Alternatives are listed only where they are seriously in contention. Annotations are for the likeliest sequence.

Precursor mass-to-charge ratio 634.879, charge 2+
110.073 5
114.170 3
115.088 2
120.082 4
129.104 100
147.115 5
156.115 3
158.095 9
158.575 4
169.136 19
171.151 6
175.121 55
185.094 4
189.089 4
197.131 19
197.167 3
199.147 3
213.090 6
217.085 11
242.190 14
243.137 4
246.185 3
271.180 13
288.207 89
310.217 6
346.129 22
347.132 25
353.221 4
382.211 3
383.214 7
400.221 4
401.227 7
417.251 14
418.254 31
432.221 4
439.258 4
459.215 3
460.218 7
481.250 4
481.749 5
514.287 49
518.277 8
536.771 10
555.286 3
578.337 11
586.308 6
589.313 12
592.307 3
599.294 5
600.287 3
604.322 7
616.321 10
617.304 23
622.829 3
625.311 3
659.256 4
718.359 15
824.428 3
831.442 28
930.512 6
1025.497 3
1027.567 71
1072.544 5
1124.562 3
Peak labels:
  175.12 y1 +R
  518.28 y5
  589.31 y6 +A
  718.36 y7 +E
  831.44 y8 +L
  930.51 y9 +V
  1027.57 y10 +P
  514.29 y10(2+)
  578.34 y11(2+) +K
  242.19 b2 +IK
  158.10 y1-NH3
  310.22 internal-PVL
  439.26 internal-PVLE
Candidate sequences:
- IKPVLEAGQSAR (99%)
Modified residues: none
Elemental formula: C55H97N17O17
Matched intensity: 35%
Bonds covered: 8 of 11
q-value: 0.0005
Source protein: Ribosome-binding ATPase YchF (ychF, A0A2R8A441)
Location: 168-179
Species: Carnobacterium divergens
Order not shown by the fragments: G8-A11

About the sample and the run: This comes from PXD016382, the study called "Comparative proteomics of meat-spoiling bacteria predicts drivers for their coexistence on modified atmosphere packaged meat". The sample: material: bacterial cells; medium: meat simulation medium; time: exponential growth phase. Proteins were proteolysed with trypsin. Spectra from Q Exactive HF-X, fragmentation method HCD.